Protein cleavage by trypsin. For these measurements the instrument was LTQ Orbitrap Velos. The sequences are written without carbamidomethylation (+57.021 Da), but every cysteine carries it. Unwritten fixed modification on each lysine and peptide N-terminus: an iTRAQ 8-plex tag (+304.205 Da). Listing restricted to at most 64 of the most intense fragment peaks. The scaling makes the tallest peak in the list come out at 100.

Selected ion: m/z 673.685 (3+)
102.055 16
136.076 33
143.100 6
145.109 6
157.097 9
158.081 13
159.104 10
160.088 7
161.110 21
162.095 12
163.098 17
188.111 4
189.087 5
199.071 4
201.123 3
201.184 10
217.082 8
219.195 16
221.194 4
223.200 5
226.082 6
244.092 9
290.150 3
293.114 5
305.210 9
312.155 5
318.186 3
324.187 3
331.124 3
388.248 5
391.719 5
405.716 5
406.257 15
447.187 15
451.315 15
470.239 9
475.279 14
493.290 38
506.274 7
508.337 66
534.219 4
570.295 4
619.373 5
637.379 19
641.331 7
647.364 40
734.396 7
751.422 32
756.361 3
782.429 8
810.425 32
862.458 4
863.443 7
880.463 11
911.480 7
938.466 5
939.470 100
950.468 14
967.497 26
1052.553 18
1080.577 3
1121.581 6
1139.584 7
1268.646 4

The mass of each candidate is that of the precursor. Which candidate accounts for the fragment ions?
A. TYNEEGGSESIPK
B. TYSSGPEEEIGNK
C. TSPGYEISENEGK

C

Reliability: 99%
Annotated peaks:
102.055 → immonium E
136.076 → immonium Y
189.087 → internal SE-28
199.071 → internal SE-18
201.123 → internal IS
217.082 → internal SE
226.082 → internal EN-18
244.092 → internal EN
293.114 → internal YE
305.210 → cleaved tag
331.124 → internal SEN
406.257 → b1
447.187 → internal PGYE
451.315 → y1
475.279 → b2-18
493.290 → b2
508.337 → y2
619.373 → y3-18
637.379 → y3
647.364 → b4
734.396 → y4-17
751.422 → y4
782.429 → a5
810.425 → b5
862.458 → y5-18
863.443 → y5-17
880.463 → y5
939.470 → b6
950.468 → y6-17
967.497 → y6
1052.553 → b7
1080.577 → y7
1121.581 → b8-18
1139.584 → b8